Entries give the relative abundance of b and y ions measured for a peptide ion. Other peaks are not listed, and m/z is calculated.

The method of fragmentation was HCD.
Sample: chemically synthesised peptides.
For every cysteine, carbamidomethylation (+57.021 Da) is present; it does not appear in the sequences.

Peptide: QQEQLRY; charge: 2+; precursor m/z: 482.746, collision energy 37
182.081 999 y1
257.124 70 b2
338.182 519 y2
392.209 789 b6(2+)
451.266 460 y3
579.325 509 y4
708.367 869 y5
836.426 150 y6

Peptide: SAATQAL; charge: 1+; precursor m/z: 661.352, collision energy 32
132.102 180 y1
159.076 340 b2
203.139 30 y2
230.114 999 b3
331.161 280 b4
331.198 150 y3
432.245 80 y4
459.220 110 b5
530.257 240 b6

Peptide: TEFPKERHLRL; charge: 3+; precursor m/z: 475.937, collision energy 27
231.098 260 b2
378.166 20 b3
524.822 629 y8(2+)
538.346 10 y4
598.357 999 y9(2+)
662.878 180 y10(2+)

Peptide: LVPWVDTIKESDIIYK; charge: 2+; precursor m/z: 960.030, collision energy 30
147.113 50 y1
213.160 30 b2
310.176 150 y2
310.213 10 b3
423.260 30 y3
536.344 40 y4
712.388 80 y12(2+)
738.403 20 y6
805.427 40 y13(2+)
853.954 999 y14(2+)
867.446 40 y7
903.488 30 y15(2+)
995.541 70 y8
1108.625 30 y9
1209.672 30 y10
1324.699 80 y11
1423.768 40 y12
1706.900 20 y14

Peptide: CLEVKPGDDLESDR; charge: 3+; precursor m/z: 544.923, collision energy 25
175.119 50 y1
274.122 220 b2
310.156 20 y5(2+)
377.178 90 y3
403.165 120 b3
450.218 10 b8(2+)
502.220 180 y9(2+)
506.221 170 y4
507.732 40 b9(2+)
564.274 30 b10(2+)
566.267 250 y10(2+)
615.802 250 y11(2+)
619.305 60 y5
628.795 20 b11(2+)
672.311 20 b12(2+)
680.323 999 y12(2+)
734.332 40 y6
736.865 180 y13(2+)
906.380 20 y8
1003.433 290 y9
1014.456 30 b9

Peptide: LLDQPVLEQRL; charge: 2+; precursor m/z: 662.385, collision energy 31
227.175 220 b2
288.203 30 y2
342.202 120 b3
416.262 100 y3
427.758 100 y7(2+)
470.261 50 b4
545.304 110 y4
658.388 180 y5
757.457 90 y6
854.509 999 y7
982.568 110 y8
1097.595 300 y9
1210.679 20 y10

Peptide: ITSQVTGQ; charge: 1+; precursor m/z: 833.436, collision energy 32
147.076 471 y1
204.098 457 y2
215.139 899 b2
305.146 685 y3
404.214 371 y4
430.230 899 b4
529.298 999 b5
630.346 185 b6

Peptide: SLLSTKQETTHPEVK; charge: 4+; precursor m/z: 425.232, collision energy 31
147.113 649 y1
201.123 719 b2
236.642 100 y4(2+)
246.181 579 y2
305.171 90 y5(2+)
314.207 40 b3
355.695 30 y6(2+)
375.224 160 y3
399.547 100 y10(3+)
406.219 80 y7(2+)
433.230 130 y11(3+)
462.240 659 y12(3+)
472.277 999 y4
494.769 20 b9(2+)
499.935 440 y13(3+)
534.770 70 y9(2+)
598.817 230 y10(2+)
609.336 110 y5
613.822 40 b11(2+)
649.341 220 y11(2+)
662.349 60 b12(2+)
692.857 420 y12(2+)
710.383 90 y6
776.404 30 b14(2+)
811.431 80 y7
940.473 120 y8
1068.532 120 y9

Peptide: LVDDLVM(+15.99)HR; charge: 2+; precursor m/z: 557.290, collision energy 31
175.119 330 y1
213.160 370 b2
312.178 110 y2
328.187 100 b3
336.187 40 y5(2+)
393.700 120 y6(2+)
443.214 170 b4
451.213 370 y7(2+)
459.213 190 y3
500.748 320 y8(2+)
556.298 50 b5
558.282 340 y4
655.366 20 b6
671.366 170 y5
786.393 200 y6
901.420 999 y7
1000.488 90 y8